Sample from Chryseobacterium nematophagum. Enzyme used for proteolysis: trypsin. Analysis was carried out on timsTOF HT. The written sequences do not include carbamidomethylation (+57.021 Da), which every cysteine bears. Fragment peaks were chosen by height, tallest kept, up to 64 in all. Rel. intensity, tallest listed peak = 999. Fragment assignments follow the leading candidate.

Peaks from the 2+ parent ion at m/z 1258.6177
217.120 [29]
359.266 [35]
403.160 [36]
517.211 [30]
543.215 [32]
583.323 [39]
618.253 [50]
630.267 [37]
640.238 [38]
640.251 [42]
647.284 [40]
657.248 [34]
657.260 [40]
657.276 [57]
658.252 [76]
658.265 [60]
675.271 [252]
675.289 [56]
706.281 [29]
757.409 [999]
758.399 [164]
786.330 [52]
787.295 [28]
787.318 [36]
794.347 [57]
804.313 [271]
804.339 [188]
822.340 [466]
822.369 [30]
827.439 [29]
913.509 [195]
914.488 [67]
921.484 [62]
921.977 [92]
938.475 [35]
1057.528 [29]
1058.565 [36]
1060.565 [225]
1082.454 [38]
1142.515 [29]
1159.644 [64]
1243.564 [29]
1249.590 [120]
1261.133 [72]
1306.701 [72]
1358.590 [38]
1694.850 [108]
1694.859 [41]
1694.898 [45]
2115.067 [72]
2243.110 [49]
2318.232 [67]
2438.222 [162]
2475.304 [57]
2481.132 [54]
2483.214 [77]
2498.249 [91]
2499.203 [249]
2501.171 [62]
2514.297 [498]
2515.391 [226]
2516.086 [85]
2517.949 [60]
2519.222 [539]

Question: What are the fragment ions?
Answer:
* 359.27 = y3
* 403.16 = b3
* 517.21 = b4
* 657.26 = b6-H2O
* 658.25 = b6-NH3
* 675.27 = b6
* 757.41 = y7
* 794.35 = a7
* 804.34 = b7-H2O
* 822.34 = b7
* 913.51 = y9
* 921.48 = y16++
* 1057.53 = y19++
* 1060.57 = y10
* 1082.45 = b9
* 1159.64 = y11
* 1249.59 = p-H2O++
* 1306.70 = y12
* 1694.90 = y15
* 2243.11 = y20

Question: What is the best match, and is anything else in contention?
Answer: SWENSAFPYQFVFGVPADDVIK (prob. 0.99)

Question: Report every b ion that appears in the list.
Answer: b3, b4, b6, b7 and b9.

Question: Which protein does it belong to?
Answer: RagB/SusD family nutrient uptake outer membrane protein (D1632_13010, A0A3M7L919), residues 54 to 75.